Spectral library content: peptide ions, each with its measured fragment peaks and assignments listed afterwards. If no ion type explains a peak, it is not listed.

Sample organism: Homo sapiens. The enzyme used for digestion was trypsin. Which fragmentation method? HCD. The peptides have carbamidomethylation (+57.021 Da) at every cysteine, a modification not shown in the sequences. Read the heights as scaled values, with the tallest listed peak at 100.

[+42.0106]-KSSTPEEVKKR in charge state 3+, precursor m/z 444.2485
102.054;6 = E immonium
171.112;7 = b1
175.118;10 = y1
216.158;4 = y3^2
258.143;4 = b2
265.690;18 = y4^2
303.213;10 = y2
321.206;7 = y5-18^2
330.213;7 = y5^2
356.145;4 = internal-PEE
429.195;7 = b4-17
431.308;12 = y3
438.242;15 = precursor-18^3
438.572;100 = precursor-17^3
446.226;9 = b4
493.783;8 = y8^2
528.294;3 = y9-18^2
530.377;10 = y4
537.299;20 = y9^2
571.802;5 = y10-18^2
580.815;39 = y10^2
655.290;5 = b6-17
659.416;15 = y5
672.319;5 = b6
784.335;5 = b7-17
788.463;7 = y6
801.358;5 = b7
885.515;15 = y7
Certainty: 99%

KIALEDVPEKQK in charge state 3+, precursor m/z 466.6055
101.071;9 = Q immonium
102.055;10 = E immonium
129.102;100 = y1-18
130.086;11 = y1-17
147.113;13 = y1
258.145;9 = y2-17
275.171;9 = y2
306.178;10 = y5-18^2
315.185;58 = y5^2
364.718;11 = y6^2
403.266;13 = y3
429.200;12 = internal-ALED
483.254;9 = internal-PEKQ
532.309;9 = y4
543.292;5 = y9^2
578.814;10 = y10^2
629.365;57 = y5
653.350;12 = b6-17
670.377;45 = b6
972.495;4 = y8
Certainty: 99%

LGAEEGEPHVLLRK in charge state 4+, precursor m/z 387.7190
101.072;25 = internal-GA-28
102.055;40 = E immonium
110.072;6 = H immonium
129.066;20 = internal-GA
143.118;5 = a2
171.113;20 = b2
173.092;7 = internal-AE-28
187.072;12 = internal-EG
201.087;10 = internal-AE
207.125;4 = internal-PH-28
235.119;20 = internal-PH
241.082;5 = internal-EE-18
242.150;11 = b3
258.109;6 = internal-GAE
259.092;3 = internal-EE
288.191;8 = y7^3
298.103;5 = internal-EEG-18
303.214;4 = y2
316.115;3 = internal-EEG
371.193;8 = b4
383.258;21 = y6^2
416.297;8 = y3
431.785;100 = y7^2
487.301;8 = y8-18^2
515.811;5 = y9-18^2
524.818;32 = y9^2
529.383;19 = y4
557.258;3 = b6
580.333;23 = y10-18^2
589.339;22 = y10^2
628.451;27 = y5
644.854;25 = y11-18^2
653.860;17 = y11^2
765.510;6 = y6
862.562;13 = y7
Certainty: 99%